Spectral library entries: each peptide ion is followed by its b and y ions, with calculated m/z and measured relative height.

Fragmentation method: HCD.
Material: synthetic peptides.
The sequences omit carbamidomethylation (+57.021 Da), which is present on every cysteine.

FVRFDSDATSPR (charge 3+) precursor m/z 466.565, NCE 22
136.589	1	y2(2+)
175.119	3	y1
180.106	2	y3(2+)
202.126	2	b3(2+)
230.629	10	y4(2+)
247.144	6	b2
266.148	7	y5(2+)
272.172	16	y2
333.174	8	b5(2+)
359.204	59	y3
367.177	1	y7(2+)
376.690	7	b6(2+)
403.245	4	b3
434.203	40	b7(2+)
460.251	100	y4
469.722	18	b8(2+)
520.246	7	b9(2+)
531.289	38	y5
550.314	2	b4
576.276	26	y10(2+)
625.810	10	y11(2+)
646.315	11	y6
665.341	11	b5
733.348	3	y7
752.373	13	b6
867.400	47	b7
938.437	20	b8
1039.484	1	b9

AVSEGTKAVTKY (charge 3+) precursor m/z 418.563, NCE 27
171.113	14	b2
182.081	4	y1
255.650	1	y4(2+)
258.145	1	b3
291.168	1	y5(2+)
310.176	4	y2
337.179	1	b7(2+)
355.216	1	y6(2+)
387.187	1	b4
405.740	1	y7(2+)
411.224	3	y3
422.232	1	b9(2+)
434.250	8	y8(2+)
498.772	4	y9(2+)
510.292	2	y4
536.803	1	b11(2+)
542.288	100	y10(2+)
545.257	1	b6
581.329	2	y5
591.822	10	y11(2+)
673.352	3	b7
709.424	1	y6
744.389	1	b8
810.472	1	y7
843.457	1	b9
867.493	4	y8
996.536	1	y9
1083.568	1	y10

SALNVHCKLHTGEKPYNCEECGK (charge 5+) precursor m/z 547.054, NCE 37
147.113	60	y1
159.076	91	b2
204.134	59	y2
364.165	100	y3
493.208	43	y4
578.724	41	y9(2+)
622.250	46	y5
749.663	35	y18(3+)
782.281	58	y6
786.327	47	y13(2+)
854.856	34	y14(2+)
896.324	58	y7
1055.461	16	y17(2+)
1059.387	25	y8
1156.440	76	y9
1284.535	12	y10

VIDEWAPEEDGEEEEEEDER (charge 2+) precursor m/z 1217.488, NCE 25
213.160	1	b2
304.162	6	y2
328.187	7	b3
457.229	12	b4
548.231	2	y4
643.309	15	b5
677.274	2	y5
714.346	45	b6
806.316	2	y6
860.819	27	y14(2+)
896.337	10	y15(2+)
935.359	1	y7
989.377	3	y16(2+)
1053.898	2	y17(2+)
1064.401	3	y8
1250.465	11	y10
1365.492	10	y11
1494.535	2	y12
1720.630	100	y14
1791.667	25	y15
1977.747	6	y16

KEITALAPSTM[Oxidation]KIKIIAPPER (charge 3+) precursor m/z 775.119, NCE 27
175.119	77	y1
258.145	17	b2
371.229	36	b3
498.267	71	y4
543.314	36	b5
569.304	40	y5
656.394	38	y11(2+)
656.398	38	b6
682.388	60	y6
700.895	15	b13(2+)
727.435	57	b7
795.472	56	y7
798.961	100	y14(2+)
834.479	60	y15(2+)
891.021	41	y16(2+)
923.567	37	y8
926.540	19	y17(2+)
977.064	30	y18(2+)
1036.651	17	y9